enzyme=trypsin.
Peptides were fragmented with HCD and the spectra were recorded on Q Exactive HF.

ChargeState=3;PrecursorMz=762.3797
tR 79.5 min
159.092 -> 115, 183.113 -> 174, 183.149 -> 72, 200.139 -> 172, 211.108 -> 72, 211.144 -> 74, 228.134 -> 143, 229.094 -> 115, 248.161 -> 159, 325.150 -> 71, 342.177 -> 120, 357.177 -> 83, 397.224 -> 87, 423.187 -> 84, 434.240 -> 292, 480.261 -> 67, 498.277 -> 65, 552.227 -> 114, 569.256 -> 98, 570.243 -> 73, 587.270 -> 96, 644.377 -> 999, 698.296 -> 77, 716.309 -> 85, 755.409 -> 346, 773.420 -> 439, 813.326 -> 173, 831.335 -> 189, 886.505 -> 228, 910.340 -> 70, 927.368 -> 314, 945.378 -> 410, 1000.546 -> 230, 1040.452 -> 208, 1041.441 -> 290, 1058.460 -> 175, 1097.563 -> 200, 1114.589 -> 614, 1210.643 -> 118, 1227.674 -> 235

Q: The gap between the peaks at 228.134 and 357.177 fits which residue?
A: Gap 129.043: glutamate (E), residue mass 129.043.

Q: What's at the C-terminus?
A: It is lysine (K).

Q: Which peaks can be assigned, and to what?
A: y2 = 248.161 | y3 = 434.240 | y5 = 644.377 | y6 = 773.420 | y7 = 886.505 | y8 = 1000.546 | y9 = 1114.589 | y10 = 1227.674 | b2 = 228.134 | b3 = 357.177 | b5 = 587.270 | b6 = 716.309 | b7 = 831.335 | b8 = 945.378 | b9 = 1058.460 | y6-H2O = 755.409 | y9-NH3 = 1097.563 | y10-NH3 = 1210.643 | b2-NH3 = 211.108 | b5-H2O = 569.256 | b5-NH3 = 570.243 | b6-H2O = 698.296 | b7-H2O = 813.326 | b8-H2O = 927.368 | b9-H2O = 1040.452 | b9-NH3 = 1041.441 | a2 = 200.139 | internal PL-CO = 183.149 | internal PL = 211.144 | internal NN = 229.094 | internal INN = 342.177 | internal PLW = 397.224 | Imm-W = 159.092

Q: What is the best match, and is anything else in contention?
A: QVETEEDNIINNIEPLWTK (confidence 99%)

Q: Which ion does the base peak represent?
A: Peak at m/z 644.377, assigned y5: the last 5 residues (PLWTK), charge 1+.

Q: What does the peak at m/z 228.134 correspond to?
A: Identity of m/z 228.134: b2 - the first 2 residues (QV), charge 1+.

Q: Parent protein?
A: Chaperone protein HtpG (PBR_1050, D8DST1), residues 214 to 232.

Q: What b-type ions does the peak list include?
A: b2, b3, b5, b6, b7, b8 and b9.